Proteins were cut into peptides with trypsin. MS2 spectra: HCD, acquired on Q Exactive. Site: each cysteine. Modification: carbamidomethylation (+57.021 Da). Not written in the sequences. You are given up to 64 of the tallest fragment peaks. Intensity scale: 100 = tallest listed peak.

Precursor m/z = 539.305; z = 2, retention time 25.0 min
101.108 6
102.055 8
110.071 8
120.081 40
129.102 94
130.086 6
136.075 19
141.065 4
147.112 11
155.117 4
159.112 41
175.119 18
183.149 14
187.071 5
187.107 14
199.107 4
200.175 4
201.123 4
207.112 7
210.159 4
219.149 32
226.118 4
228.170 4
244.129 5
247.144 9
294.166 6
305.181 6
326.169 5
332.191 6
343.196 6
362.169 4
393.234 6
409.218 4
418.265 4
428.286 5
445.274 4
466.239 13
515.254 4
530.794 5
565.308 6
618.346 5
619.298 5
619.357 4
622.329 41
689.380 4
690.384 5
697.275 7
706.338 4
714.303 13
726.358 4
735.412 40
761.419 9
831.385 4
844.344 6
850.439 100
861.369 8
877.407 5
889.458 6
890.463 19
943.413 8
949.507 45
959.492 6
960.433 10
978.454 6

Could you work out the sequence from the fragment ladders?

The precursor ion (m/z 539.305, charge 2+) has a neutral mass of 1076.595 Da.

Series: y; read from: C-terminus; start: water plus a proton (19.018):
y1 175.119: +156.101 = R
y3 409.218: +234.099 = a gap (could be A + Y, or F + S, or H + P, in either order)
y4 466.239: +57.021 = G
y5 565.308: +99.069 = V
y6 622.329: +57.021 = G
y7 735.412: +113.083 = L/I
y8 850.439: +115.027 = a gap consistent with D
y9 949.507: +99.068 = V
Mass difference, last y ion to MH+: 128.10 = K

b-ion ladder, read starting at the N-terminus, from a single proton (1.007):
b2 228.170: +227.163 = a gap (could be K + V, in either order)
b3 343.196: +115.026 = a gap consistent with D

So far the sequence reads KV<115.026>LGVG<234.099>R, with masses in place of the unread parts. Leu and Ile weigh the same, so both are written L.

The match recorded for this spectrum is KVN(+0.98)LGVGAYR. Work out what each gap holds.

N(+0.98) accounts for the 115.026 gap (calc. 115.027).
AY accounts for the 234.099 gap (calc. 234.100).
Whole peptide: calculated 1076.598 Da, measured 1076.595.

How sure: 0.99
Peak annotations:
  175.119 y1
  409.218 y3
  466.239 y4
  565.308 y5
  622.329 y6
  735.412 y7
  850.439 y8
  949.507 y9
  228.170 b2
  343.196 b3
  210.159 b2-H2O
  326.169 b3-NH3
  101.108 a1
  200.175 a2
  530.794 precursor-NH3++
  136.075 immonium Y